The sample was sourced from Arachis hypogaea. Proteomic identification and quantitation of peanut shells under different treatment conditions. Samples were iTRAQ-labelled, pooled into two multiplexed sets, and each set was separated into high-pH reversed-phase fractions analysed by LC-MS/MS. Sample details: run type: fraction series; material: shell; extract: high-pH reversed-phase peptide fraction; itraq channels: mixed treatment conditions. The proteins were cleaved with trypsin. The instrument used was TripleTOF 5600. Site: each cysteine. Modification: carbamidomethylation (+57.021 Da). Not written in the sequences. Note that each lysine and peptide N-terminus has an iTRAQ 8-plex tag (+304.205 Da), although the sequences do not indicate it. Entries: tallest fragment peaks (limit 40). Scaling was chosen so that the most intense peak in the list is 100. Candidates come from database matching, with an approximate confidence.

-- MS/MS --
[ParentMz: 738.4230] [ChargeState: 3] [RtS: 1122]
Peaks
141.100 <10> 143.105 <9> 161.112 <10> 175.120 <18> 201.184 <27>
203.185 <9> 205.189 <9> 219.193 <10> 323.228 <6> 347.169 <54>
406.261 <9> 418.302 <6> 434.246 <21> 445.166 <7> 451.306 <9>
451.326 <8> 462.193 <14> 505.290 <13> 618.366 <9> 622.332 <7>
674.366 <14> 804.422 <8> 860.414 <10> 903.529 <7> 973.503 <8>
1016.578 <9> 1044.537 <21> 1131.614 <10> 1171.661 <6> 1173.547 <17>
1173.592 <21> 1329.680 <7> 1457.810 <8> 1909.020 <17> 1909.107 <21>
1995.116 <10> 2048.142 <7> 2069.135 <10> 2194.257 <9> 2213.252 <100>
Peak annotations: y1+ +K = 451.326; b1+ +T = 406.261; b3+ +SE = 622.332; b10+ = 1457.810; y5-NH3++ = 434.246
Best candidate: TSEVRPELIQGTFK
Probability correct: 0.90
PTMs: only the fixed ones
Chemical formula: C85[13C]14H165N25[15N]2O29
Share of listed intensity explained: 9%
Backbone bonds with an ion: 4 of 13
Measured neutral mass: 2212.247 Da
Stretches of unproven order: S2-E3, V4-Q10, G11-F13